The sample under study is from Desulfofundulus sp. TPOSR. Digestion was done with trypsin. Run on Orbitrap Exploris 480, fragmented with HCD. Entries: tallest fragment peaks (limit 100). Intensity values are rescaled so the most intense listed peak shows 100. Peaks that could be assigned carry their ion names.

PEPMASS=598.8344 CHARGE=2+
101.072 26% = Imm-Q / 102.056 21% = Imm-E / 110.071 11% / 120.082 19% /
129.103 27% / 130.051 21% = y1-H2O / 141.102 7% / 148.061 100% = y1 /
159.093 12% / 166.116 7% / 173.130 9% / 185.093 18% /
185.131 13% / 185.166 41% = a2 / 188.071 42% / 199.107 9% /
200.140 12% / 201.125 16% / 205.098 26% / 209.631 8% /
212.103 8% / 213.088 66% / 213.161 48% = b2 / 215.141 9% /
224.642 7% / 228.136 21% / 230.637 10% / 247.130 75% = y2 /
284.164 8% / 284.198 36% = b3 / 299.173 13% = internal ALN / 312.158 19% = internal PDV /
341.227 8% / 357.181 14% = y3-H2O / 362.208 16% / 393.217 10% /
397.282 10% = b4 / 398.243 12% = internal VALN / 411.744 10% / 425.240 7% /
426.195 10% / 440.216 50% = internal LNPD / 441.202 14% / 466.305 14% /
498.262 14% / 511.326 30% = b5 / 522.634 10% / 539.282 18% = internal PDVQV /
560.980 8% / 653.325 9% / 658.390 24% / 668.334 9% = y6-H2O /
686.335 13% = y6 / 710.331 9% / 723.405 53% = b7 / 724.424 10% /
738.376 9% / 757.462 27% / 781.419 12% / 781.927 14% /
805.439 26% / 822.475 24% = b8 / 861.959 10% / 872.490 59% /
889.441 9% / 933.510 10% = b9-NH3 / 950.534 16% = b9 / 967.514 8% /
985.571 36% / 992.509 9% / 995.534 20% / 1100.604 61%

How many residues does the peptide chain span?
Peptide length = 11 residues.

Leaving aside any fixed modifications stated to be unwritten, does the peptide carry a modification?
Nope.

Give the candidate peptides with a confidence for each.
{"LVALNPDVQVE": 0.99}

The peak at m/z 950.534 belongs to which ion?
m/z 950.534 = b9; the first 9 residues (LVALNPDVQ), charge 1+.

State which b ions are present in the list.
b2, b3, b4, b5, b7, b8 and b9.

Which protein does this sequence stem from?
Molybdopterin-synthase adenylyltransferase MoeB (moeB, A0A6N7ILA3, Desulfofundulus thermobenzoicus), residues 94 to 104 (shared; other genes: 1).